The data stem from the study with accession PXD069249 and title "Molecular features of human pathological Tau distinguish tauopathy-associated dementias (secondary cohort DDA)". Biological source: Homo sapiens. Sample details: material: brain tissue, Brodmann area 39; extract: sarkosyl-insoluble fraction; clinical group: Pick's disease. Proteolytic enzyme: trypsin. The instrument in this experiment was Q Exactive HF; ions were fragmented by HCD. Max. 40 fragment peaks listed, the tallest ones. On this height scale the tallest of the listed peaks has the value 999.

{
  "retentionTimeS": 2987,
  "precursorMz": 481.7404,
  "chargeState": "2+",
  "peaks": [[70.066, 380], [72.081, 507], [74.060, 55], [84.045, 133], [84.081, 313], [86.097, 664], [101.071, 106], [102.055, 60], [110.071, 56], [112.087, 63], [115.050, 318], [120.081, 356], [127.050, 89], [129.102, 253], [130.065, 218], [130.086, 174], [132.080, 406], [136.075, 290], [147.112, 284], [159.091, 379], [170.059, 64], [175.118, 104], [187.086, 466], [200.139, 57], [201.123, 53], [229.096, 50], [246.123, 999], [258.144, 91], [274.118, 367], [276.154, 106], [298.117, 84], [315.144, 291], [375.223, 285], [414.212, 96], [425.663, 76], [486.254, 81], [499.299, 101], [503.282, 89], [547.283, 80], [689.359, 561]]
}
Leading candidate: SWWQVEK
P(correct): 0.99
Modified residues: none
Elemental formula: C46H63N11O12
Monoisotopic mass: 961.4658 Da
Explained intensity: 56%
Protein: Synaptic vesicle membrane protein VAT-1 homolog-like (VAT1L, Q9HCJ6)
Location: 294-300
Precursor neutral mass: 961.466 Da
Order not fixed by the main ion series: S1-W2
Assigned peaks:
a2+: 246.12
y5+: 689.36
immonium V: 72.08
immonium W: 159.09
b2+: 274.12
immonium K-NH3: 84.08
internal WQ: 315.14
y3+: 375.22
y1+: 147.11
y1-H2O+: 129.10
y1-NH3+: 130.09
immonium E-H2O: 84.05
immonium Q: 101.07
y2+: 276.15
internal WQV: 414.21
y2-H2O+: 258.14
y4+: 503.28
y4-NH3+: 486.25
immonium E: 102.06